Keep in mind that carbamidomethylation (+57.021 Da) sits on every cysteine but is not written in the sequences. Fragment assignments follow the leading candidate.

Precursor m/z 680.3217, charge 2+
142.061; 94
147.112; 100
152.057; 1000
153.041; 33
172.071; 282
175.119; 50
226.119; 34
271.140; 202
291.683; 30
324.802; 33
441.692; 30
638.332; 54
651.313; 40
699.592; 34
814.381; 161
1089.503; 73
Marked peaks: {"y1": 147.112, "y6": 651.313, "y7": 814.381, "y9": 1089.503, "b2": 172.071, "b3": 271.140}
Interpretation: GNVFQYSGCLSK
Estimated confidence: fairly confident
Competing matches: none
Formula: C59H90N16O19S; Calculated monoisotopic mass: 1358.6289 Da; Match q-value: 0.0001; Source protein: DUF19 domain-containing protein (CELE_K10C2.8, A3FPI6); Protein positions: 129-140; Taxon: Caenorhabditis elegans; Neutral mass: 1358.629 Da; Stretches of unproven order: G1-N2, F4-Q5, S7-S11

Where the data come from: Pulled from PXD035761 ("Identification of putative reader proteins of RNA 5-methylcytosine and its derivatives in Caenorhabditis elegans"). Taxon: Caenorhabditis elegans. Experimental condition: material: whole worm lysate, RNA bait pulldown; time: gravid adult; medium: NGM plates with E. coli HB101. Cleaved with trypsin. Source instrument: Q Exactive. Fragment m/z values are singly charged equivalents where a charge could be assigned, and as recorded otherwise.